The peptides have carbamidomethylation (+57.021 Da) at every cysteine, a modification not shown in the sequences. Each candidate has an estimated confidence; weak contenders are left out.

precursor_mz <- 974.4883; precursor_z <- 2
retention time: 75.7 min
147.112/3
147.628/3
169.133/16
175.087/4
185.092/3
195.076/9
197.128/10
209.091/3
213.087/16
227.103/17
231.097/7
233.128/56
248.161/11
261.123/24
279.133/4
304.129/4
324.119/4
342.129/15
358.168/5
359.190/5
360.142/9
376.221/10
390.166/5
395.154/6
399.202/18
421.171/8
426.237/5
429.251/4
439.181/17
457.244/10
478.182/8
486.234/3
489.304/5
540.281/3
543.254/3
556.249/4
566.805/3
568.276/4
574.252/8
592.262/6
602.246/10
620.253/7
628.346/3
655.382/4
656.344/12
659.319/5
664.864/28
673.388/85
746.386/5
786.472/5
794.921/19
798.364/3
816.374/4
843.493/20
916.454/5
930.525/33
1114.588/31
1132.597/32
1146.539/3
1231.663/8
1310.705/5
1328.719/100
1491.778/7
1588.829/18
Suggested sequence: ETEPYPVW[+15.9949]SGLPSLQTK
Estimated confidence: 0.90
Mods: oxidation on W8; Elemental formula: C89H134N20O29; Precursor mass error: -0.3 ppm; Matched intensity: 88%; Backbone bonds with an ion: 14 of 16; Observed mass: 1946.962 Da; Stretches of unproven order: E1-T2, P12-S13
Fragment matches:
- y1, 147.112
- int(PV-CO), 169.133
- int(PS), 185.092
- int(PV), 197.128
- int(EP-H2O), 209.091
- b2-H2O, 213.087
- int(EP), 227.103
- b2, 231.097
- int(PY-CO), 233.128
- y2, 248.161
- int(PY), 261.123
- b3-H2O, 342.129
- y3-NH3, 359.190
- b3, 360.142
- y3, 376.221
- int(EPY), 390.166
- int(PVW[+15.9949]), 399.202
- int(PSLQ), 426.237
- b4-H2O, 439.181
- int(PYPV), 457.244
- int(PVW[+15.9949]S), 486.234
- y4, 489.304
- int(PVW[+15.9949]SG), 543.254
- y10++, 566.805
- a5, 592.262
- b5-H2O, 602.246
- b5, 620.253
- y6-H2O, 655.382
- y12-NH3++, 656.344
- int(PYPVW[+15.9949]), 659.319
- y12++, 664.864
- y6, 673.388
- y7, 786.472
- y14++, 794.921
- b7-H2O, 798.364
- b7, 816.374
- y8, 843.493
- y9, 930.525
- y10-H2O, 1114.588
- y10, 1132.597
- y11, 1231.663
- y12-H2O, 1310.705
- y12, 1328.719
- y13, 1491.778
- y14, 1588.829

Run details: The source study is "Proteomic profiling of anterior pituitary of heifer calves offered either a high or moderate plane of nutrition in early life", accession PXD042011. Derived from Bos taurus. Sample details: material: anterior pituitary; treatment: high plane of nutrition; time: 21 weeks of age. The protease used was trypsin. Note that the data were acquired on Q Exactive HF with HCD fragmentation.